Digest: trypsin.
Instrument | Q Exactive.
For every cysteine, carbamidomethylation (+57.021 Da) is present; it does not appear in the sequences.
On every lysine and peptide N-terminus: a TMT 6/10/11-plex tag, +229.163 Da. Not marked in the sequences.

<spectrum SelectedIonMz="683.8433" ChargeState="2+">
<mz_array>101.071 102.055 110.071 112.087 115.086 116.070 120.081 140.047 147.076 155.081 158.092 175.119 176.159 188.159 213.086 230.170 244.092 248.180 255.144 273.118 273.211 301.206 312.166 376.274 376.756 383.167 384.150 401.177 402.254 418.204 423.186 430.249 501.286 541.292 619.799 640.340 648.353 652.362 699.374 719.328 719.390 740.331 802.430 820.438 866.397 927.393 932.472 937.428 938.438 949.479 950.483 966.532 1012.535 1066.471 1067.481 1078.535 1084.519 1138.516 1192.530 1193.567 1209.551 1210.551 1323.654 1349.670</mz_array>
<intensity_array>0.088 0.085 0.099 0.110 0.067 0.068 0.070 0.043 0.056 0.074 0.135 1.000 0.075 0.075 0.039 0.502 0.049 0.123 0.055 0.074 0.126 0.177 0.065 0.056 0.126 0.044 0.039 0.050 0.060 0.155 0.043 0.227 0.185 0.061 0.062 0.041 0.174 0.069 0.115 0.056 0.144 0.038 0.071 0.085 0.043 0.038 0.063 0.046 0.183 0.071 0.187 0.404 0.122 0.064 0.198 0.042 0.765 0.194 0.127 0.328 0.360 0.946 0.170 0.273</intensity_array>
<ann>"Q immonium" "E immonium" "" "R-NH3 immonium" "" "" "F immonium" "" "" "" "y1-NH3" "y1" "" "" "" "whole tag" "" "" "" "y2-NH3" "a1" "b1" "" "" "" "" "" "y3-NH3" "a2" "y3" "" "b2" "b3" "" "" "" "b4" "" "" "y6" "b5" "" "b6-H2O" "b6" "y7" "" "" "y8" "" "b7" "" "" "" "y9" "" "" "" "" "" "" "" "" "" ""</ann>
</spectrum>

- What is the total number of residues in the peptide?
  10 residues.

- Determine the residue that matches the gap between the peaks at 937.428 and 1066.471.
  Gap 129.043: glutamate (E), residue mass 129.043.

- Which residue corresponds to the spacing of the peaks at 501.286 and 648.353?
  A gap of 147.067 fits phenylalanine (F), residue mass 147.068.

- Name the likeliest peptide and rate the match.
  AEAFATEQDR (99%)

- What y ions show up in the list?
  y1, y3, y6, y7, y8 and y9.

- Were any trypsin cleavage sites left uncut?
  The peptide contains none.